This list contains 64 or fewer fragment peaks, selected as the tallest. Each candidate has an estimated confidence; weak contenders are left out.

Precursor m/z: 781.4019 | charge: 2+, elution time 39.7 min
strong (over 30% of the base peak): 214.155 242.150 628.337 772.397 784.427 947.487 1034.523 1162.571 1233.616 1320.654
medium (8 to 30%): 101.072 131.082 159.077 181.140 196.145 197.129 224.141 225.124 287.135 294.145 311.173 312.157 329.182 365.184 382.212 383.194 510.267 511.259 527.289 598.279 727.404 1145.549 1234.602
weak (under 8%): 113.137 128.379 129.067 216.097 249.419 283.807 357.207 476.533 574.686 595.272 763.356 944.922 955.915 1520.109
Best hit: QLSAQSYGVTSSTAR(+6)
Estimated confidence: 0.99
Could also be: none in contention
Theoretical neutral mass: 1560.7839 Da; Explained intensity: 83%; Cleavages seen: 10 of 14; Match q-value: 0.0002; Species: Homo sapiens; Neutral mass: 1560.789 Da; Order taken from the database: Q1-L2, S11-A14
Fragment matches: 181.140 y1, 527.289 y5, 628.337 y6, 727.404 y7, 784.427 y8, 947.487 y9, 1034.523 y10, 1162.571 y11, 1233.616 y12, 1320.654 y13, 242.150 b2, 329.182 b3, 1145.549 y11-NH3, 224.141 b2-H2O, 225.124 b2-NH3, 311.173 b3-H2O, 312.157 b3-NH3, 382.212 b4-H2O, 383.194 b4-NH3, 510.267 b5-H2O, 598.279 b6-NH3, 101.072 a1, 214.155 a2, 772.397 prec-H2O++, 131.082 int SA-CO, 159.077 int SA, 216.097 int QS, 287.135 int SAQ

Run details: The biological material was derived from Homo sapiens. The sample: strain: MKN-74; material: cells; health: stomach cancer; fraction: fraction 7. Enzymatic digestion was performed using trypsin. These are HCD spectra acquired on Q Exactive.